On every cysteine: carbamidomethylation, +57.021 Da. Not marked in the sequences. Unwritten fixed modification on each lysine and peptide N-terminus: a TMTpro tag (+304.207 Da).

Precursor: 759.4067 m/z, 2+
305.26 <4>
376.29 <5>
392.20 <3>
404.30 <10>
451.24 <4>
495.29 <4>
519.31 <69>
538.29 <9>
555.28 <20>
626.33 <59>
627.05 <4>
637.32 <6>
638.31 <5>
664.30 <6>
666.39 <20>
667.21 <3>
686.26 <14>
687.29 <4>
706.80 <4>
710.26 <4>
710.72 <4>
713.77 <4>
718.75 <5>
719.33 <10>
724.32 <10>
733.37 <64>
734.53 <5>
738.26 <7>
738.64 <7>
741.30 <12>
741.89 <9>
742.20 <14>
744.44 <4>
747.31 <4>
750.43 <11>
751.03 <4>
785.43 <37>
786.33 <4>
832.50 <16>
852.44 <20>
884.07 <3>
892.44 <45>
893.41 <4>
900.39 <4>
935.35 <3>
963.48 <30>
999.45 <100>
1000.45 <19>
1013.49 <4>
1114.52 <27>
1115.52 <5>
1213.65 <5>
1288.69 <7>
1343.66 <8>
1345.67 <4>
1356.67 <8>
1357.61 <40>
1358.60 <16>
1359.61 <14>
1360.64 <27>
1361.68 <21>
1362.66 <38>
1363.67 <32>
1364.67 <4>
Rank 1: VDFPEAPPWR
ID confidence: high, 99%
Also possible: none close
Monoisotopic mass: 1516.7999 Da; Mass error: -0.7 ppm; Share of listed intensity explained: 48%; Organism: Streptomyces formicae
Ions assigned:
  555.28 y4
  626.33 y5
  852.44 y7
  999.45 y8
  1114.52 y9
  404.30 b1
  519.31 b2
  666.39 b3
  892.44 b5
  963.48 b6
  1343.66 b9
  538.29 y4-NH3
  738.26 y6-NH3
  376.29 a1
  750.43 parent-H2O++
  667.21 b3 isotope
  893.41 b5 isotope
  1000.45 y8 isotope
  1115.52 y9 isotope

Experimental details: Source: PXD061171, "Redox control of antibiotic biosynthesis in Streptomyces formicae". Material from Streptomyces formicae was analysed. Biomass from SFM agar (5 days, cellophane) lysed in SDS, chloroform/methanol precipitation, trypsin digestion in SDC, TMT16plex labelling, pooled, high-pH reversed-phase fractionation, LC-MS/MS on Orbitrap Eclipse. Sample conditions: material: whole-cell biomass; medium: SFM agar; time: 5 days growth. The sample was digested using trypsin. Spectra from Orbitrap Eclipse, fragmentation method CID. Fragment m/z values are accurate only to about 0.5.